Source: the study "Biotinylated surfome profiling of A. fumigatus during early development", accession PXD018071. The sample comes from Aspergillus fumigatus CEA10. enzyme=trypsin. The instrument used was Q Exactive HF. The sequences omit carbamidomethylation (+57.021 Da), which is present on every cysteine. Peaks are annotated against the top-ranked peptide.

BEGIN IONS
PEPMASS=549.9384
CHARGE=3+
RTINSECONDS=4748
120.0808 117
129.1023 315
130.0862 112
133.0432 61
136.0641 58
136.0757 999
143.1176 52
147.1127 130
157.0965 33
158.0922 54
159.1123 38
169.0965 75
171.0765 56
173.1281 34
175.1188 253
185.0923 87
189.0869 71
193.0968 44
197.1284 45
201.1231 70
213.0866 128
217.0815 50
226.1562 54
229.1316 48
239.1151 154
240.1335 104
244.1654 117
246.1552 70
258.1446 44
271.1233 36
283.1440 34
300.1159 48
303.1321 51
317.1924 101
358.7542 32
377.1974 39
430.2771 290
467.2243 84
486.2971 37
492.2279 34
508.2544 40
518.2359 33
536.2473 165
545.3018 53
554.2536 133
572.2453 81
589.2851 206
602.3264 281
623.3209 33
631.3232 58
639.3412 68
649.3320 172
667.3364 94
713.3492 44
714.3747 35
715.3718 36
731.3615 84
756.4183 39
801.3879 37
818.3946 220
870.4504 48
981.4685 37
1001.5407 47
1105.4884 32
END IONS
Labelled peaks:
136.0757	Y immonium
430.2771	y4
602.3264	y6
175.1188	y1
818.3946	y8
649.3320	b6-H2O
536.2473	b5-H2O
239.1151	b2
554.2536	b5
317.1924	y3
667.3364	b6
731.3615	y7
467.2243	b4
189.0869	internal SE-CO
246.1552	y2
201.1231	internal SL
639.3412	a6
158.0922	y1-NH3
545.3018	y5
217.0815	internal SE
229.1316	y2-NH3
713.3492	y7-H2O
981.4685	y9
801.3879	y8-NH3
173.1281	internal SL-CO
Shortlist:
1. HTIDSLYSEGDLAAR (0.99)
Mods: none; Calculated mass: 1646.7900 Da; Error: +2.0 ppm; Explained intensity: 58%; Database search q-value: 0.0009; Organism: Aspergillus fumigatus; Observed mass: 1646.793 Da